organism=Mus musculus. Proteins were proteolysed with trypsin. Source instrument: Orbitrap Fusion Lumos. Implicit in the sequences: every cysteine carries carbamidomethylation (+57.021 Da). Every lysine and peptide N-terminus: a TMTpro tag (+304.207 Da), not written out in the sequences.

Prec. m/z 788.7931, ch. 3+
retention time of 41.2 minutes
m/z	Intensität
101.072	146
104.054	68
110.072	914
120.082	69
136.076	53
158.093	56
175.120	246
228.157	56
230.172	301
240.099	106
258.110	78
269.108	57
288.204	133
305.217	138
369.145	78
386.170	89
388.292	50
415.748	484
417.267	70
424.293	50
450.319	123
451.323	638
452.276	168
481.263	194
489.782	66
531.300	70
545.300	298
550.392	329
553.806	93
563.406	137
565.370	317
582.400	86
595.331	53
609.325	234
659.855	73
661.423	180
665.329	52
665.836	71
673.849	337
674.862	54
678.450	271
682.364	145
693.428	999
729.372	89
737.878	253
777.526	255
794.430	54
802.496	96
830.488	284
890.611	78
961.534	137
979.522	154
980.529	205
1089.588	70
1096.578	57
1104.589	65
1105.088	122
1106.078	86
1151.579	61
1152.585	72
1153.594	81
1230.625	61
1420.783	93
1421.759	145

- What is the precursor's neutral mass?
  Mass (neutral) 2363.357 Da, computed as (m/z − 1.00728) × 3.

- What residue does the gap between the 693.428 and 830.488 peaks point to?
  For a gap of 137.060, the match is histidine (H), with residue mass 137.059.

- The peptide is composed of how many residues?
  14 amino acid residues.

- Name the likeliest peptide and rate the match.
  FLQHMQQEQIVQVK (prob. 90%)

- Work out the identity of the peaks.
  693.428 is b3, 110.072 is Imm-H, 451.323 is y1, 415.748 is b4 2+, 673.849 is b8 2+, 550.392 is y2, 565.370 is b2, 545.300 is b6 2+, 830.488 is b4, 678.450 is y3, 777.526 is y4, 737.878 is b9 2+, 609.325 is b7 2+, 481.263 is b5 2+, 661.423 is y3-NH3, 101.072 is Imm-Q, 305.217 is whole tag, 961.534 is b5, 240.099 is QE-H2O internal, 802.496 is a4, 386.170 is QQE internal, 729.372 is b9-NH3 2+, 258.110 is QE internal, 890.611 is y5, 665.836 is b8-NH3 2+ M+1, 1089.588 is b6, 120.082 is Imm-F, 104.054 is Imm-M, 269.108 is HM internal, 794.430 is b10 2+, 665.329 is b8-NH3 2+, 424.293 is a1